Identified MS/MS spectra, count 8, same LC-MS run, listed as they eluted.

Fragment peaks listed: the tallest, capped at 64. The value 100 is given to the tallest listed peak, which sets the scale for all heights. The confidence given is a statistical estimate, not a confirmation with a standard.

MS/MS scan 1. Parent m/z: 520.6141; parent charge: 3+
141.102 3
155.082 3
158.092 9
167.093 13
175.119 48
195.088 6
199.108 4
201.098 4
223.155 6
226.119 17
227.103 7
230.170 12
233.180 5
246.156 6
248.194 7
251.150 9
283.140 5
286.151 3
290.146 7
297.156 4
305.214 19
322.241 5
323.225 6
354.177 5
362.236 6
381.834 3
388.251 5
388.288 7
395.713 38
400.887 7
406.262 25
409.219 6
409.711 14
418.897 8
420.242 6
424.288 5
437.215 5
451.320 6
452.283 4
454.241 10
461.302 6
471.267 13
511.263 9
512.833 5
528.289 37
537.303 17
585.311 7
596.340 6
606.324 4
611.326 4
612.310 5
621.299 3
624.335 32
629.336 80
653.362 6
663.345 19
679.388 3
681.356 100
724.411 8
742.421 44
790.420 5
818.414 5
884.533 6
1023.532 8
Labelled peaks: [(175.119, "y1 +R"), (246.156, "y2 +A"), (471.267, "y4 +PQ"), (528.289, "y5 +G"), (629.336, "y6 +T"), (742.421, "y7 +L"), (1023.532, "y10 +SGH"), (406.262, "b1 +(tmtpro)-T"), (537.303, "b2 +M"), (624.335, "b3 +S"), (681.356, "b4 +G"), (818.414, "b5 +H"), (409.711, "b5²⁺"), (158.092, "y1-NH3"), (454.241, "y4-NH3"), (511.263, "y5-NH3"), (611.326, "y6-H2O"), (612.310, "y6-NH3"), (724.411, "y7-H2O"), (606.324, "b3-H2O"), (663.345, "b4-H2O"), (596.340, "a3"), (653.362, "a4"), (790.420, "a5"), (155.082, "int GP"), (167.093, "int GH-CO"), (195.088, "int GH"), (223.155, "int HL-CO"), (226.119, "int PQ"), (251.150, "int HL"), (283.140, "int GPQ"), (297.156, "int PQA"), (354.177, "int GPQA"), (409.219, "int GHLT"), (305.214, "cleaved tag")]
Rank 1: (tmtpro)-TMSGHLTGPQAR
P(correct): 99%
Formula: C59[13C]7H111N19[15N]2O20S; Monoisotopic mass: 1558.8211 Da; Precursor error: -0.4 ppm; Backbone bonds with an ion: 10 of 11; Protein match: Intersectin-1 (Itsn1, Q9WVE9); Organism: Rattus norvegicus; Stretches of unproven order: P9-Q10

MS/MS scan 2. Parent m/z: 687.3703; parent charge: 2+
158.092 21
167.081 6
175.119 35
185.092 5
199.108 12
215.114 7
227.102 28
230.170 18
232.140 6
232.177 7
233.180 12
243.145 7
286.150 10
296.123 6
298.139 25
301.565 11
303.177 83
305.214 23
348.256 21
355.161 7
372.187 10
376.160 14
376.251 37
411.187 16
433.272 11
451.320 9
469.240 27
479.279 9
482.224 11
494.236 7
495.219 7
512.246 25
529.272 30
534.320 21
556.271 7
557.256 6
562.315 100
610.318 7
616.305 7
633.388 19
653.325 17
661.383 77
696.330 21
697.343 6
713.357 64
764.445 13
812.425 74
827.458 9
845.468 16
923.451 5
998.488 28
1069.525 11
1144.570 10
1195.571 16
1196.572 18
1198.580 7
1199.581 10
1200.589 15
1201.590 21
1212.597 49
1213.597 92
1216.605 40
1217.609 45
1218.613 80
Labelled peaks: [(175.119, "y1 +R"), (232.140, "y2 +G"), (303.177, "y3 +A"), (529.272, "y5 +PE"), (616.305, "y6 +S"), (713.357, "y7 +P"), (812.425, "y8 +V"), (998.488, "y10 +GE"), (376.251, "b1 +(tmtpro)-A"), (433.272, "b2 +G"), (562.315, "b3 +E"), (661.383, "b4 +V"), (845.468, "b6 +PS"), (158.092, "y1-NH3"), (215.114, "y2-NH3"), (286.150, "y3-NH3"), (512.246, "y5-NH3"), (696.330, "y7-NH3"), (923.451, "y9-H2O"), (827.458, "b6-H2O"), (348.256, "a1"), (534.320, "a3"), (633.388, "a4"), (167.081, "int PS-H2O"), (185.092, "int PS"), (199.108, "int PE-CO"), (227.102, "int PE"), (298.139, "int PEA"), (355.161, "int PEAG"), (411.187, "int PSPE"), (482.224, "int PSPEA"), (305.214, "cleaved tag")]
Rank 1: (tmtpro)-AGEVPSPEAGR
P(correct): 99%
Formula: C52[13C]7H97N15[15N]2O20; Monoisotopic mass: 1372.7271 Da; Precursor error: -0.8 ppm; Backbone bonds with an ion: 9 of 10; Protein match: Mitochondrial fission process protein 1 (Mtfp1, A0ABK0M5K9); Organism: Rattus norvegicus; Stretches of unproven order: P7-E8

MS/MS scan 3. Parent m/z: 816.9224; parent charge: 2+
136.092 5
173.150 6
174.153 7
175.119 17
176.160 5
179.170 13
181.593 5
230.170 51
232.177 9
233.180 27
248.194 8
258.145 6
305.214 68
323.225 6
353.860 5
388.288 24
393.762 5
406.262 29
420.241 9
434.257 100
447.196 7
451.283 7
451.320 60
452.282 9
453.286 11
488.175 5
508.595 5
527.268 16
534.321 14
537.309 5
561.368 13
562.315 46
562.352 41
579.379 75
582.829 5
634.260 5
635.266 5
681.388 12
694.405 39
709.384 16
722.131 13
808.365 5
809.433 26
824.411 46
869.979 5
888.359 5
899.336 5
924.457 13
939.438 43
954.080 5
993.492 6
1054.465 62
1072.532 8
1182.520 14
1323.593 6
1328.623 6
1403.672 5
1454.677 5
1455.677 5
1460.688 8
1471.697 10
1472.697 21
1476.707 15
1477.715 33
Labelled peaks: [(451.320, "y1 +K(tmtpro)"), (579.379, "y2 +Q"), (694.405, "y3 +D"), (809.433, "y4 +D"), (924.457, "y5 +D"), (434.257, "b1 +(tmtpro)-E"), (562.315, "b2 +Q"), (709.384, "b3 +F"), (824.411, "b4 +D"), (939.438, "b5 +D"), (1054.465, "b6 +D"), (1182.520, "b7 +Q"), (561.368, "y2-H2O"), (562.352, "y2-NH3"), (406.262, "a1"), (534.321, "a2"), (681.388, "a3"), (305.214, "cleaved tag")]
Rank 1: (tmtpro)-EQFDDDQK(tmtpro)
P(correct): 99%
Formula: C58[13C]14H111N13[15N]4O25; Monoisotopic mass: 1631.8288 Da; Precursor error: +0.9 ppm; Backbone bonds with an ion: 7 of 7; Protein match: Calmodulin-regulated spectrin-associated protein 2 (Camsap2, D4AEC2); Organism: Rattus norvegicus; Stretches of unproven order: none

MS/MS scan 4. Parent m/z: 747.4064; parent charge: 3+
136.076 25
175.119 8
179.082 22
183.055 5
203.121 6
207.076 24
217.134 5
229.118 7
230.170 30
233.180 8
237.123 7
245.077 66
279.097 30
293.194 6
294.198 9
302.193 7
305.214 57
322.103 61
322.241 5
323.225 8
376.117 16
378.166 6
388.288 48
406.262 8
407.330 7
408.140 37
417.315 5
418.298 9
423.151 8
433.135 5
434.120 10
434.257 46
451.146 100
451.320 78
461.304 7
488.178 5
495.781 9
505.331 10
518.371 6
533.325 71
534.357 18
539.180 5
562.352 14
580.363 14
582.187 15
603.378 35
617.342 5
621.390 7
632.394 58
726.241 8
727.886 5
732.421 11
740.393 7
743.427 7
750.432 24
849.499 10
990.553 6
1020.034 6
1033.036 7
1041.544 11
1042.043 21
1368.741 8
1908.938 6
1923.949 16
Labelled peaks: [(451.320, "y1 +K(tmtpro)"), (580.363, "y2 +E"), (743.427, "y3 +Y"), (406.262, "b1 +(tmtpro)-T"), (990.553, "b6"), (495.781, "b6²⁺"), (617.342, "b9²⁺ +VSG"), (562.352, "y2-H2O"), (740.393, "b11-H2O²⁺"), (136.076, "imm(Y)"), (305.214, "cleaved tag")]
Rank 1: (tmtpro)-TTRTPEVSGYTYEK(tmtpro)
P(correct): 90%
Formula: C87[13C]14H160N20[15N]4O32; Monoisotopic mass: 2239.1982 Da; Precursor error: -0.4 ppm; Backbone bonds with an ion: 6 of 13; Protein match: Microtubule-associated protein 1B (Map1b, P15205); Organism: Rattus norvegicus; Stretches of unproven order: T2-E6, V7-G9, Y10-T11

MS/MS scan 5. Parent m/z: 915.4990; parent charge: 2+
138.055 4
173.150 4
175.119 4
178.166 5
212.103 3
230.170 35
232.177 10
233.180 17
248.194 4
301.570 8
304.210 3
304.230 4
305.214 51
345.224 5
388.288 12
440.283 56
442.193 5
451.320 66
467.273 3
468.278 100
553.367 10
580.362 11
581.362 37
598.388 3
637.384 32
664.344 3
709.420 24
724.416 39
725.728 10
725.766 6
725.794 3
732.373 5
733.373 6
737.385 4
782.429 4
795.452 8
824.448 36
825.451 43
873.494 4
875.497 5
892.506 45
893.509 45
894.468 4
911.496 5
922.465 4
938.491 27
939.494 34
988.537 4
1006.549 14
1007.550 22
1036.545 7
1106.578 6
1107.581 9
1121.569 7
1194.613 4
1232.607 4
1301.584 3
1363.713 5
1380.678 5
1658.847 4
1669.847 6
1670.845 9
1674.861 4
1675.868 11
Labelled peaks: [(451.320, "y1 +K(tmtpro)"), (580.362, "y2 +E"), (637.384, "y3 +G"), (724.416, "y4 +S"), (795.452, "y5 +A"), (892.506, "y6 +P"), (1006.549, "y7 +N"), (1121.569, "y8 +D"), (468.278, "b1 +(tmtpro)-Y"), (581.362, "b2 +L"), (709.420, "b3 +Q"), (824.448, "b4 +D"), (938.491, "b5 +N"), (1106.578, "b7 +PA"), (988.537, "y7-H2O"), (440.283, "a1"), (553.367, "a2"), (212.103, "int NP"), (442.193, "int PASGE"), (305.214, "cleaved tag"), (893.509, "y6 isotope")]
Rank 1: (tmtpro)-YLQDNPASGEK(tmtpro)
P(correct): 99%
Formula: C68[13C]14H130N16[15N]4O26; Monoisotopic mass: 1828.9816 Da; Precursor error: +1.0 ppm; Backbone bonds with an ion: 10 of 10; Protein match: Lanosterol 14-alpha demethylase (Cyp51a1, Q64654); Organism: Rattus norvegicus; Stretches of unproven order: none

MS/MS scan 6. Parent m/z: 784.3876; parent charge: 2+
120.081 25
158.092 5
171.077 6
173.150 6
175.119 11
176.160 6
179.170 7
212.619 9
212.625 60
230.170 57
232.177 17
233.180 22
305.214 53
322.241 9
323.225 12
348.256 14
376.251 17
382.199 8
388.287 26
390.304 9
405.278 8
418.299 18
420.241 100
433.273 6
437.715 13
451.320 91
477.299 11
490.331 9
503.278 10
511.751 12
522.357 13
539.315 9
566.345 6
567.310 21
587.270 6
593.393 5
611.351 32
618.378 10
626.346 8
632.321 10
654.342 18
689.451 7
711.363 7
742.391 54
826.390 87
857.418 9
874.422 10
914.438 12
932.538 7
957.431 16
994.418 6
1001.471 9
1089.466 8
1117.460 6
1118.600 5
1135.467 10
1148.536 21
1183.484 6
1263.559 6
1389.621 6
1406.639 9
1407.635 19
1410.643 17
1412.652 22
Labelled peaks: [(451.320, "y1 +K(tmtpro)"), (611.351, "y2 +C(cam)"), (742.391, "y3 +M"), (857.418, "y4 +D"), (914.438, "y5 +G"), (1001.471, "y6 +S"), (1148.536, "y7 +F"), (420.241, "b1 +(tmtpro)-D"), (567.310, "b2 +F"), (654.342, "b3 +S"), (711.363, "b4 +G"), (826.390, "b5 +D"), (957.431, "b6 +M"), (1117.460, "b7 +C(cam)"), (539.315, "a2"), (626.346, "a3"), (1089.466, "a7"), (120.081, "imm(F)"), (305.214, "cleaved tag")]
Rank 1: (tmtpro)-DFSGDMC(cam)K(tmtpro)
P(correct): 99%
Formula: C54[13C]14H108N12[15N]4O21S2; Monoisotopic mass: 1566.7667 Da; Precursor error: -3.9 ppm; Backbone bonds with an ion: 7 of 7; Protein match: Nucleolar transcription factor 1 (Ubtf, P25977); Organism: Rattus norvegicus; Stretches of unproven order: none

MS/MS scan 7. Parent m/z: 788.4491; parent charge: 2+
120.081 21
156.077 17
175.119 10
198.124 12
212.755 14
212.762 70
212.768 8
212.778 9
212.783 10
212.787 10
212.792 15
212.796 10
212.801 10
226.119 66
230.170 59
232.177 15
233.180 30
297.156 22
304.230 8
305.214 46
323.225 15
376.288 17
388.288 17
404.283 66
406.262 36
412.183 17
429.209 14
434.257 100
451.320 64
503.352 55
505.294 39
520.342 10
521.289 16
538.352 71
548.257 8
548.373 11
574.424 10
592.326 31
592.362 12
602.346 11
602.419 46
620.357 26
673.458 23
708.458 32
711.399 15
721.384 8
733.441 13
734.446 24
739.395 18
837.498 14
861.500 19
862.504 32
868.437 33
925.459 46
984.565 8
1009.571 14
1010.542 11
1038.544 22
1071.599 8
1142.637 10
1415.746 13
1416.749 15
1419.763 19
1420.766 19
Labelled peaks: [(451.320, "y1 +K(tmtpro)"), (538.352, "y2 +S"), (708.458, "y4 +GI"), (837.498, "y5 +E"), (984.565, "y6 +F"), (1071.599, "y7 +S"), (1142.637, "y8 +A"), (434.257, "b1 +(tmtpro)-E"), (505.294, "b2 +A"), (592.326, "b3 +S"), (739.395, "b4 +F"), (868.437, "b5 +E"), (925.459, "b6 +G"), (1038.544, "b7 +I"), (520.342, "y2-H2O"), (721.384, "b4-H2O"), (406.262, "a1"), (711.399, "a4"), (1010.542, "a7"), (120.081, "imm(F)"), (305.214, "cleaved tag")]
Rank 1: (tmtpro)-EASFEGISK(tmtpro)
P(correct): 99%
Formula: C58[13C]14H116N12[15N]4O22; Monoisotopic mass: 1574.8801 Da; Precursor error: +2.2 ppm; Backbone bonds with an ion: 8 of 8; Protein match: Xaa-Pro dipeptidase (Pepd, Q5I0D7); Organism: Rattus norvegicus; Stretches of unproven order: none

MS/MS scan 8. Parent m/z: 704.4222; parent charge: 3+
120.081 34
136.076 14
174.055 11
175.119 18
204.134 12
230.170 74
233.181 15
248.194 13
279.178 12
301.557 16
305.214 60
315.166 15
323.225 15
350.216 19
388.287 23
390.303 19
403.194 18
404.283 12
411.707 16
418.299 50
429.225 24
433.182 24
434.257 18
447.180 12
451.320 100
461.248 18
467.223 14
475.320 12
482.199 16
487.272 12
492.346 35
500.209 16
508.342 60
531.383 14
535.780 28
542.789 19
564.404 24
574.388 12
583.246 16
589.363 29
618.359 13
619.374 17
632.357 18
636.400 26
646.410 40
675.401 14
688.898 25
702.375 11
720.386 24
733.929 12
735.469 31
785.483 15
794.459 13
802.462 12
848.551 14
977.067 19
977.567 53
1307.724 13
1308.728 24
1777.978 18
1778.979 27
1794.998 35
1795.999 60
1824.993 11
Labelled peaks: [(451.320, "y1 +K(tmtpro)"), (508.342, "y2 +G"), (636.400, "y3 +Q"), (735.469, "y4 +V"), (848.551, "y5 +L"), (418.299, "b1 +(tmtpro)-I"), (531.383, "b2 +L"), (646.410, "b3 +D"), (632.357, "b8²⁺"), (688.898, "b9²⁺ +L"), (802.462, "b11²⁺ +VQ"), (619.374, "y3-NH3"), (785.483, "b4-NH3"), (390.303, "a1"), (305.214, "cleaved tag")]
Rank 1: (tmtpro)-ILDRC(cam)STILVQGK(tmtpro)
P(correct): 99%
Formula: C80[13C]14H165N21[15N]4O26S; Monoisotopic mass: 2110.2429 Da; Precursor error: +0.9 ppm; Backbone bonds with an ion: 8 of 12; Protein match: Sodium/potassium-transporting ATPase subunit alpha-2 (Atp1a2, P06686); Organism: Rattus norvegicus; Stretches of unproven order: R4-I8

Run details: Biological source: Rattus norvegicus. The proteins had been digested by trypsin. Peptides were fragmented with HCD and the spectra were recorded on Orbitrap Fusion.